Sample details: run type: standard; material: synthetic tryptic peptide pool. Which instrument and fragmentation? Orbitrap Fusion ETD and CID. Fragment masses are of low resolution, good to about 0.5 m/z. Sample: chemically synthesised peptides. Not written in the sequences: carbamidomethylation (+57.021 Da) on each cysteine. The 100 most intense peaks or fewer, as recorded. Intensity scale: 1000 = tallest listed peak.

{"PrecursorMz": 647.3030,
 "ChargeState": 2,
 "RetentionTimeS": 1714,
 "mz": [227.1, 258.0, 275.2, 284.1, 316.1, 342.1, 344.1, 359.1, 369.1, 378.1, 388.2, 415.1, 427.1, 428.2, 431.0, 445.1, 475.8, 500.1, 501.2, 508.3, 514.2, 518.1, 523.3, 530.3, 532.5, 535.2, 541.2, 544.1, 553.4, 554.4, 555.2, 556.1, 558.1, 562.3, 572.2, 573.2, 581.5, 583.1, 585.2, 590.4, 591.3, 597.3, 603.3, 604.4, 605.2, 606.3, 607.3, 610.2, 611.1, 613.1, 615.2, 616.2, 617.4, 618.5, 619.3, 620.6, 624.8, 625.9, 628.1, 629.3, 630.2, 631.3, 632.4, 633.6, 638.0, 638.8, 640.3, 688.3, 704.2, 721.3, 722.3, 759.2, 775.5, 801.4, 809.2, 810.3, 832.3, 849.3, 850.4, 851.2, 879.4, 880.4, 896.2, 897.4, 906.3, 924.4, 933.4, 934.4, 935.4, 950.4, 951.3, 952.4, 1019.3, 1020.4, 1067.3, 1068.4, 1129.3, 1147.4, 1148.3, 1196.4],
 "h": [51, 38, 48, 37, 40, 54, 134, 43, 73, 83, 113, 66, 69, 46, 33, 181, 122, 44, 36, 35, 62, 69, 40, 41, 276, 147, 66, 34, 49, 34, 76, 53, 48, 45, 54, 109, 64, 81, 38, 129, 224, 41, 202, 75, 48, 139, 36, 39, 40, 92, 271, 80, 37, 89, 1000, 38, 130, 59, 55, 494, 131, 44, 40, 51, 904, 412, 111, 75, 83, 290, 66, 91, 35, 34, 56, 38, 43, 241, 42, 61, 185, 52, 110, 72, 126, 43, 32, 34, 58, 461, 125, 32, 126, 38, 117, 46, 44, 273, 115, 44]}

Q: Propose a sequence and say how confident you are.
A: DDITQDAM(+15.99)IQK
P(correct): 99%
Other candidates: n/a

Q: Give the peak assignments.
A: y2 275.2 | y3 388.2 | y4 535.2 | y5 606.3 | y6 721.3 | y7 849.3 | y8 950.4 | y8^2+ 475.8 | y9^2+ 532.5 | b3 344.1 | b4 445.1 | b5 573.2 | b6 688.3 | b7 759.2 | b8 906.3 | b9 1019.3 | b10 1147.4 | y7-17 832.3 | y8-17 933.4 | b4-18 427.1 | b5-18 555.2 | b10-18 1129.3 | a3 316.1 | parent-18^2+ 638.0 | y5 isotope 607.3 | y6 isotope 722.3 | y7 isotope 850.4 | y8 isotope 951.3 | b9 isotope 1020.4 | b10 isotope 1148.3

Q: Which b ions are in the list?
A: b3, b4, b5, b6, b7, b8, b9 and b10.

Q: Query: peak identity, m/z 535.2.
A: Ion y4 is the peak at m/z 535.2: the last 4 residues (MIQK), charge 1+.